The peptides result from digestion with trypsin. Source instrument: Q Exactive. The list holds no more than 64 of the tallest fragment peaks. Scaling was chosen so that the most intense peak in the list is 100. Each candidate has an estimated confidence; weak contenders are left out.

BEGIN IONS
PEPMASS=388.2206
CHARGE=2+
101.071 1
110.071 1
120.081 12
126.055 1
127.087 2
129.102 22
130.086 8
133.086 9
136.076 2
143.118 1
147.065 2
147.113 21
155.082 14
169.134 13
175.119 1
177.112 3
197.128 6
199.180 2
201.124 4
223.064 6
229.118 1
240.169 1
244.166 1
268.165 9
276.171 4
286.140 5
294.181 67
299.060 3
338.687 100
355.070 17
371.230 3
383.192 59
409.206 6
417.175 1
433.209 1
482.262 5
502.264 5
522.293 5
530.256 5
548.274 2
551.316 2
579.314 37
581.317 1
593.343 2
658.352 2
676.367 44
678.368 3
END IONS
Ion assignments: y1 +K 147.113; y2 +F 294.181; y3 +D 409.206; y4 +L 522.293; y5 +G 579.314; y6 +P 676.367; y6 2+ 338.687; b2 +VP 197.128; b5 +GLD 482.262; y1-H2O 129.102; y1-NH3 130.086; y2-H2O 276.171; y6-H2O 658.352; a2 169.134; internal PG-CO 127.087; internal PG 155.082; internal LD-CO 201.124; internal LD 229.118; internal PGL 268.165; internal GLD 286.140; internal PGLD 383.192; internal GLDF 433.209; imm(F) 120.081
Best candidate: VPGLDFK
ID confidence: 0.99
PTMs: none
Matched intensity: 86%
Backbone bonds with an ion: 6 of 6
Residues whose order the peaks leave open: none